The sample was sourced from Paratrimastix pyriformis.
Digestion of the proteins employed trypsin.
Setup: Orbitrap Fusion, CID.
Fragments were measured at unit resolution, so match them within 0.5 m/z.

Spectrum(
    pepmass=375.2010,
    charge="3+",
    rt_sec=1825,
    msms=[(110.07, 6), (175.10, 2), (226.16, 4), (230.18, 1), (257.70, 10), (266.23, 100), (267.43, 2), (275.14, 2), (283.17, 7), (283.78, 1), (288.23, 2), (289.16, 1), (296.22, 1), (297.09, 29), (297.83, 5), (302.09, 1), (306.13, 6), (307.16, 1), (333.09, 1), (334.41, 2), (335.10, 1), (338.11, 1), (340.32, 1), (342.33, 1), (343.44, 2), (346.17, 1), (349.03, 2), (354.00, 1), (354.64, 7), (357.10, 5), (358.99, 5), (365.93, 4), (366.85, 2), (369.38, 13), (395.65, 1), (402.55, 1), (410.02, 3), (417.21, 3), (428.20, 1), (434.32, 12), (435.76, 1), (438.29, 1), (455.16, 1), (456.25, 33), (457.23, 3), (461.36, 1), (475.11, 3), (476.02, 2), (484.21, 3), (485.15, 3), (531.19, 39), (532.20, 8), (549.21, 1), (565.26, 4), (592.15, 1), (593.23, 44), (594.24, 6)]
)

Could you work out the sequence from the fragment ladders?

Precursor m/z 375.2010, charge 3+, neutral mass 1122.581 Da.

Start at 19.018 (water plus a proton) and follow the y series from the C-terminus:
y1 175.10: +156.08 = R
y2 306.13: +131.03 = M
y3 434.32: +128.19 = Q
y4 531.19: +96.87 = P
Whole peptide (MH+) minus the last y ion: 592.40 = a stretch that the mass alone does not identify

The b-ion series, read from the N-terminus, with a start of 1.007 (one proton):
b2 456.25: +455.24 = a gap (could be E + P, or L/I + L/I, after taking off the terminal +229.16, in either order)
b3 593.23: +136.98 = H

Partial sequence: <455.24>HPQMR.

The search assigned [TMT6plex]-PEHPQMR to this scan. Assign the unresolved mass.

[TMT6plex]-PE weighs 455.258, for the gap of 455.24.
Peptide mass: 1122.581 Da (calculated).

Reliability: 99%
Annotation: 175.10 = y1+; 306.13 = y2+; 434.32 = y3+; 531.19 = y4+; 266.23 = y4++; 456.25 = b2+; 593.23 = b3+; 297.09 = b3++; 417.21 = y3-NH3+; 565.26 = a3+; 369.38 = parent-H2O+++; 110.07 = H immonium; 457.23 = b2+ M+1; 532.20 = y4+ M+1; 594.24 = b3+ M+1